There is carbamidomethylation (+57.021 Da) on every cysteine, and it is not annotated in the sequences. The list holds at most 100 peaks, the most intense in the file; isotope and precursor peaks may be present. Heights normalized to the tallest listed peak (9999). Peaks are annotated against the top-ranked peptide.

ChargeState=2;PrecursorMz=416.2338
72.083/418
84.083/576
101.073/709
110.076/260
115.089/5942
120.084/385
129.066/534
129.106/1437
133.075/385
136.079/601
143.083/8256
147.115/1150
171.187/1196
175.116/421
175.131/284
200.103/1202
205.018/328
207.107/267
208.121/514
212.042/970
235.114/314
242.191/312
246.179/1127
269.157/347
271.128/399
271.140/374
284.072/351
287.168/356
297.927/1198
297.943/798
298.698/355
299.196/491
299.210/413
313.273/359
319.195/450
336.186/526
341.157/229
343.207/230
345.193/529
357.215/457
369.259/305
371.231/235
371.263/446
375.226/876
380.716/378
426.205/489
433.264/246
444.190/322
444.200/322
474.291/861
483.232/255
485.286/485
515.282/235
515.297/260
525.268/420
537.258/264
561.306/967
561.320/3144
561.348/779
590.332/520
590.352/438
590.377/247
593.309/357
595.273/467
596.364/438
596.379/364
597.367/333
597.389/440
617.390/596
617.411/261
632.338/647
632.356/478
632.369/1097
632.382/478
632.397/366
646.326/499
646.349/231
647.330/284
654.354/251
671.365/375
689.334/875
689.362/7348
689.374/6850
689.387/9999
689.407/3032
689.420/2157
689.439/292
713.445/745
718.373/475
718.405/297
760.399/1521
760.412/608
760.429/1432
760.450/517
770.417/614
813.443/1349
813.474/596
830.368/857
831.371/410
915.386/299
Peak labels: 147.115 -> y1, 246.179 -> y2, 375.226 -> y3, 474.291 -> y4, 561.320 -> y5, 632.356 -> y6, 689.387 -> y7, 345.193 -> y7 2+, 760.412 -> y8, 380.716 -> y8 2+, 143.083 -> b2, 200.103 -> b3, 271.140 -> b4, 357.215 -> y3-H2O, 671.365 -> y7-H2O, 336.186 -> y7-H2O 2+, 72.083 -> immonium V
Match: AAGASVEVK (0.99)
Molecular formula: C35H62N10O13 | Monoisotopic mass: 830.4498 Da | Precursor error: +3.9 ppm | Explained intensity: 32% | Cleavages seen: 8 of 8 | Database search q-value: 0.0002 | Protein's organism: Streptomyces globisporus | Neutral mass: 830.453 Da

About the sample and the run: Source species: Streptomyces globisporus. Sample conditions: material: mycelium; setting: rhizosphere isolate of wild medicinal plants; medium: ISP-4 broth; time: 3 days growth; extract: intracellular proteins, tryptic digest. The protease used was trypsin. Measured on TripleTOF 5600.